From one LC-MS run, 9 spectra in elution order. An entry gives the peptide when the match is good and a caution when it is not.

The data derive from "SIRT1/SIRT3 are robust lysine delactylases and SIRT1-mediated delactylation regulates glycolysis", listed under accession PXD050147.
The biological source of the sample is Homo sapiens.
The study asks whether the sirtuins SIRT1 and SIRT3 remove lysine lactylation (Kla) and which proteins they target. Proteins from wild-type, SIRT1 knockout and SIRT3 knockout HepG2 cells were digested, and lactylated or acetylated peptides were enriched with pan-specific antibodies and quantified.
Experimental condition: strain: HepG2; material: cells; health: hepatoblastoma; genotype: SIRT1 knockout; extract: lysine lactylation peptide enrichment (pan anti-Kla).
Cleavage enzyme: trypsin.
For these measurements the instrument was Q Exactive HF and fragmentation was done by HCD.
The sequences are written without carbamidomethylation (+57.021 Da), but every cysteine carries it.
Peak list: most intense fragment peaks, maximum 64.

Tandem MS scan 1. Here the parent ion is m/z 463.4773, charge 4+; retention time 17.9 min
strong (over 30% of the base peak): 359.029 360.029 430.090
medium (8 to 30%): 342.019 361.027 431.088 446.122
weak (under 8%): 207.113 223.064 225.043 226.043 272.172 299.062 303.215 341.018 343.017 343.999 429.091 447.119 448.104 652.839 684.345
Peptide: SSFSHYSGLK(lac)HEDKR selected as M+1, toss-up, 40%
Fragment annotation: 303.215 (y2) | 652.839 (y10^2) | 684.345 (y5)

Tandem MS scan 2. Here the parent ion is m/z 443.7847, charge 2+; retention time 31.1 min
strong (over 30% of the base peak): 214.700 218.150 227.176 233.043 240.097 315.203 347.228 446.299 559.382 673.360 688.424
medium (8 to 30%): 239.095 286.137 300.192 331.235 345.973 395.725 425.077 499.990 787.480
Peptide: VVEIVK(lac)K, likely, 65%; alternatively VVEIVKK(lac), long shot, 10%
The site of the modification is ambiguous.
Fragment annotation for the leading candidate: 300.192 (a3) | 347.228 (y2) | 446.299 (y3) | 559.382 (y4) | 688.424 (y5)

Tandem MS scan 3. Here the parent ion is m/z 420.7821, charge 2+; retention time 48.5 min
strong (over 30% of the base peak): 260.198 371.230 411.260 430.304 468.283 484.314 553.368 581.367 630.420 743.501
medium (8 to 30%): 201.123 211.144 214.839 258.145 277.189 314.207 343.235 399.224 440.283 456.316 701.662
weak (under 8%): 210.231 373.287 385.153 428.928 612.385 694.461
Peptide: PLLKEIK, toss-up, 60%
Fragment annotation: 211.144 (b2) | 258.145 (internal KE) | 260.198 (y2) | 371.230 (y3-18) | 484.314 (internal LLKE) | 553.368 (a5) | 581.367 (b5) | 630.420 (y5) | 694.461 (b6) | 743.501 (y6)

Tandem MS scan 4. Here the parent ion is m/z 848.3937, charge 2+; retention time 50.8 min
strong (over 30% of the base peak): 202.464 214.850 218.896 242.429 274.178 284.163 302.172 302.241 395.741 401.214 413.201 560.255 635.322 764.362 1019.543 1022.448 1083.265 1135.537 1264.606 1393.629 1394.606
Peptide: K(lac)TEELEEESFPER selected as M+1, very likely, 90%
Modified residues: lactylation on K1
Monoisotopic mass: 1693.7683 Da
Share of listed intensity explained: 58%
Fragment annotation: 274.178 (a2) | 284.163 (b2-18) | 302.172 (b2) | 401.214 (y3) | 413.201 (b3-18) | 560.255 (b4) | 635.322 (y5) | 764.362 (y6) | 1022.448 (y8) | 1135.537 (y9) | 1393.629 (y11)

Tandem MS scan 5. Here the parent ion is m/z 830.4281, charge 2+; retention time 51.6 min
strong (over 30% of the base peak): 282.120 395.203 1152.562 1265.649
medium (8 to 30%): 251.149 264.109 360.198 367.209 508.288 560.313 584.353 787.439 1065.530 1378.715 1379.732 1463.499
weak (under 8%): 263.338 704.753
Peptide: SGHILSYDNIK(lac)NAR, very likely, 90%
Modified residues: lactylation on K11
Monoisotopic mass: 1658.8376 Da
Share of listed intensity explained: 85%
Fragment annotation: 251.149 (internal HI) | 264.109 (b3-18) | 282.120 (b3) | 360.198 (y3) | 367.209 (a4) | 395.203 (b4) | 508.288 (b5) | 560.313 (y4) | 787.439 (y6) | 1065.530 (y8) | 1152.562 (y9) | 1265.649 (y10)

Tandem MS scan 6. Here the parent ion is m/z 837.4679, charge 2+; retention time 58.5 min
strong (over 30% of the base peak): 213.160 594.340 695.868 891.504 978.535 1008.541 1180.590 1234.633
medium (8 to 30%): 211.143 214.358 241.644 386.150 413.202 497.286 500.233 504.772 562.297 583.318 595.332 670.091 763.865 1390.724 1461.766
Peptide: IVAPISDSPK(lac)PPPQR, likely, 75%
Fragment annotation: 211.143 (internal PI) | 213.160 (b2) | 413.202 (internal PISD) | 497.286 (y4) | 500.233 (internal DSPK(lac)) | 594.340 (y5) | 695.868 (y12^2) | 891.504 (y7) | 978.535 (y8) | 1180.590 (y10) | 1390.724 (y12) | 1461.766 (y13)

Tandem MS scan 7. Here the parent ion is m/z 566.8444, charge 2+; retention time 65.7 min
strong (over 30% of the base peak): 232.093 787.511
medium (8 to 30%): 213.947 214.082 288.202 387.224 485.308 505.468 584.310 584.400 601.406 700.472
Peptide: SGSISVK(lac)IIR selected as M+1, very likely, 90%
Modified residues: lactylation on K7
Monoisotopic mass: 1130.6659 Da
Share of listed intensity explained: 79%
Fragment annotation: 214.082 (b3-18) | 232.093 (b3) | 288.202 (y2) | 387.224 (internal SVK(lac)) | 485.308 (y8-18^2) | 601.406 (y4) | 700.472 (y5) | 787.511 (y6)

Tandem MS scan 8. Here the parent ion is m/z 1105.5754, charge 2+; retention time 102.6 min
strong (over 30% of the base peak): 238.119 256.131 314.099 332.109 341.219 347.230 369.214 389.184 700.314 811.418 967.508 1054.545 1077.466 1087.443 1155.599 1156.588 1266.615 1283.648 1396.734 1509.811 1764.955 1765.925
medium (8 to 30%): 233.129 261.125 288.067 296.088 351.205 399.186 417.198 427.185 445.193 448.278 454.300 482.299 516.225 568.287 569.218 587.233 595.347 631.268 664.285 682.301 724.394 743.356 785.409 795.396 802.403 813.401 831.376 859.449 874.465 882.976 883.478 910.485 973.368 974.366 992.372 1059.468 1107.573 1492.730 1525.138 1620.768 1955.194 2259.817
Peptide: ESDLPSAILQTSGVSEFTK(lac)K selected as M+1, toss-up, 40%
Fragment annotation: 238.119 (internal PSA-18) | 256.131 (internal PSA) | 314.099 (b3-18) | 332.109 (b3) | 347.230 (y2) | 369.214 (internal LPSA) | 417.198 (a4) | 427.185 (b4-18) | 445.193 (b4) | 448.278 (y3) | 482.299 (internal PSAIL) | 595.347 (y4) | 682.301 (b7-18) | 700.314 (b7) | 724.394 (y5) | 785.409 (a8) | 795.396 (b8-18) | 811.418 (y6) | 813.401 (b8) | 874.465 (y16-17^2) | 882.976 (y16^2) | 883.478 (y16^2 iso1) | 910.485 (y7) | 967.508 (y8) | 1054.545 (b10) | 1155.599 (b11) | 1266.615 (y11-17) | 1283.648 (y11) | 1396.734 (y12) | 1509.811 (y13) | 1764.955 (y16)

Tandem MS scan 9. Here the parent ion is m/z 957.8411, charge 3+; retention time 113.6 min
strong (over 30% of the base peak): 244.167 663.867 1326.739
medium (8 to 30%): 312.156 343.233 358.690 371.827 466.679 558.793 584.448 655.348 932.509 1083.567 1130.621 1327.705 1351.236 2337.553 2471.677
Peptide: EDSWTLFKPPPVFPVDNSSAK(lac)IVPK selected as M+1, toss-up, 40%
Fragment annotation: 244.167 (y2) | 312.156 (internal PVD) | 343.233 (y3) | 655.348 (y12-17^2) | 663.867 (y12^2) | 932.509 (y17^2) | 1130.621 (y10) | 1326.739 (y12)